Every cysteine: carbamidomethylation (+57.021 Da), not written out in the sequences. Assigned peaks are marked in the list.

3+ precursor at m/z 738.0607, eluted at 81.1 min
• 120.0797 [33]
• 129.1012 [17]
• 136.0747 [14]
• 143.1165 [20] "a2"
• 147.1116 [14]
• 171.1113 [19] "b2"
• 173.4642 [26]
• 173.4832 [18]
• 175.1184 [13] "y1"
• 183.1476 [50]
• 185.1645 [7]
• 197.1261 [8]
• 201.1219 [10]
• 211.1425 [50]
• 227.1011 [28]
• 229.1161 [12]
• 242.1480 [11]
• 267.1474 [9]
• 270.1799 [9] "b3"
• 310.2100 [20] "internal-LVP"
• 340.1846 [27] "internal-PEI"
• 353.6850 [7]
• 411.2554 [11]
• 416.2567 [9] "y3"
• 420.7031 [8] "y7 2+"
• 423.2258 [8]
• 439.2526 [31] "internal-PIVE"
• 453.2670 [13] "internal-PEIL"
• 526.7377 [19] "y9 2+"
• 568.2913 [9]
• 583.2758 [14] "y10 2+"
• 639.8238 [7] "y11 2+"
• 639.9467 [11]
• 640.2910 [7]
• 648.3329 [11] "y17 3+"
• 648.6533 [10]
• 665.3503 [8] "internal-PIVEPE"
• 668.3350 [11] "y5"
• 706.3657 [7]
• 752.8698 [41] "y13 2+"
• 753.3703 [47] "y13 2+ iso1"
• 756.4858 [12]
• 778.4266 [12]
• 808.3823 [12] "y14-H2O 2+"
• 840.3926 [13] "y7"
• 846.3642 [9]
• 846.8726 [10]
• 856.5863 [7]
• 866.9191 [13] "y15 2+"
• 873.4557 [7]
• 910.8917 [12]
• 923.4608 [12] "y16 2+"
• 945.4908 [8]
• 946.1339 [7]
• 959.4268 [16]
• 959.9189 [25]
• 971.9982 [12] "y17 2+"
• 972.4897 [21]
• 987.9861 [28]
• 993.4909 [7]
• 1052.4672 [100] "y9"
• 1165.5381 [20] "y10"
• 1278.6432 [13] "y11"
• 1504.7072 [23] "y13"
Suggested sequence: GLVPIVEPEILPDGDHDLQR
Confidence in the match: 99%
Chemical formula: C98H158N26O32; Calculated mass: 2211.1535 Da; Mass error: +3.0 ppm; Species: Labeo rohita; Neutral mass: 2211.160 Da; Cleavage: one end was not made by the enzyme

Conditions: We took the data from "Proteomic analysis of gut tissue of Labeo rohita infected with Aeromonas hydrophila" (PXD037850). Sample source (organism): Labeo rohita. Sample details: material: intestine tissue; treatment: vehicle (PBS injection); time: 48 hours post infection. The protease here was trypsin. Recorded with HCD fragmentation (instrument: Orbitrap Fusion).